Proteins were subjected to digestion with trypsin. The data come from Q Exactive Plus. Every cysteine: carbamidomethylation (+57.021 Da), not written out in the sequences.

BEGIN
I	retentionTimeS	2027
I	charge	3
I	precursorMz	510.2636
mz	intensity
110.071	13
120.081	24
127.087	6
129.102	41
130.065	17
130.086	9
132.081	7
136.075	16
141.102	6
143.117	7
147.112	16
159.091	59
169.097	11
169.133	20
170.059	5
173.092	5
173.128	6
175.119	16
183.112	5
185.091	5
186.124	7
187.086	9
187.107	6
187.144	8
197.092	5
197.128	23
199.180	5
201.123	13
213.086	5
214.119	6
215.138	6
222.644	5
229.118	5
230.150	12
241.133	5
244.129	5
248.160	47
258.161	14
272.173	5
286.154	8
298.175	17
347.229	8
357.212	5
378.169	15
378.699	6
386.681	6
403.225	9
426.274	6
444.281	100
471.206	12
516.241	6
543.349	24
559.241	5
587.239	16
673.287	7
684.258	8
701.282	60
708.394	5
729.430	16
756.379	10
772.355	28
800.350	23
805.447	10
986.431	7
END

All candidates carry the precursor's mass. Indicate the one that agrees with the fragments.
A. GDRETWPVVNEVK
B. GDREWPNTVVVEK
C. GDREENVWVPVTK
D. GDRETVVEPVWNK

Final answer: C, GDREENVWVPVTK. Looking at matched b and y ions, we get 2 for A, 1 for B, 11 for C and 2 for D.

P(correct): 99%
Fragment annotation:
y1 +K 147.112
y2 +T 248.160
y3 +V 347.229
y4 +P 444.281
y4^2 222.644
y5 +V 543.349
y6 +W 729.430
b5 587.239
b6 +N 701.282
b7 +V 800.350
b8 +W 986.431
y1-H2O 129.102
y1-NH3 130.086
y2-H2O 230.150
y4-H2O 426.274
b6-NH3 684.258
a6 673.287
a7 772.355
internal-VP-CO 169.133
internal-VT-CO 173.128
internal-VT-H2O 183.112
internal-NV-CO 186.124
internal-VP 197.128
internal-VT 201.123
internal-NV 214.119
internal-VW-CO 258.161
internal-VW 286.154
internal-PVT 298.175
Imm-W 159.091